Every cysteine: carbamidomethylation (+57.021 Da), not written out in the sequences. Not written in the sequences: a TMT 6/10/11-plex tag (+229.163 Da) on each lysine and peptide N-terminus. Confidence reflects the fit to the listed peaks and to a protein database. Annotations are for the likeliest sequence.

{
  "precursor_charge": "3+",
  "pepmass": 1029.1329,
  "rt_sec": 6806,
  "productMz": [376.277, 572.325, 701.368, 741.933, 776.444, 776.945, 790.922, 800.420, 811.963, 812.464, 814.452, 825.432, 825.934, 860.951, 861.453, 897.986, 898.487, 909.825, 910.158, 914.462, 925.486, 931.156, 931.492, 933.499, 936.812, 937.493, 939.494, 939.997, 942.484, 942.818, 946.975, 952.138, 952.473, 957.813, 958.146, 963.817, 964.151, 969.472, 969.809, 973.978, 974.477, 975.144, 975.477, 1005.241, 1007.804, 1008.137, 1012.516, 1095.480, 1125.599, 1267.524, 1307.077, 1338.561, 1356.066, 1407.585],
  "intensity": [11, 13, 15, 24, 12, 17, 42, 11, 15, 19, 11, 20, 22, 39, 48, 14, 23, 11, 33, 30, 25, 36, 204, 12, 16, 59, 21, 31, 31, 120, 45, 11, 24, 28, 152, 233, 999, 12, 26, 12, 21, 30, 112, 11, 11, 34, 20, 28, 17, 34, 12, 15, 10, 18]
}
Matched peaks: y1 376.277, y4 800.420, y5 914.462, y6 1095.480, y8 1267.524, y9 1338.561, b3 572.325, b4 701.368, b5 814.452, b9^2 790.922, y10-98 1407.585, b6-18 925.486, b7-98 1012.516, b8-98 1125.599, b9-98^2 741.933, b10-98^2 825.432, b11-98^2 860.951, b13-98^2 946.975, prec-64^3 1007.804, b10-98^2 M+1 825.934, b11-98^2 M+1 861.453, prec-64^3 M+1 1008.137
Interpretation: NVEELES[Phospho]LKS[Phospho]AGDT[Phospho]NNM[Oxidation]YK
Certainty: likely

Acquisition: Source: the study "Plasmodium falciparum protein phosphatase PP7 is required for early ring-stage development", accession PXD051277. The sample was sourced from Plasmodium falciparum 3D7. Recorded for this sample: strain: 3D7 DiCre PP7-HA:loxP; material: schizonts (saponin-lysed parasite pellet); medium: RPMI 1640 with Albumax II in human erythrocytes; extract: SMOAC phosphopeptide enrichment, basic reversed-phase fractionation; tmt channels: vehicle (DMSO) vs rapamycin-induced PP7 disruption, 5 each; fraction: fraction 4. Enzymatic digestion was performed using trypsin. Acquisition: CID on Orbitrap Eclipse.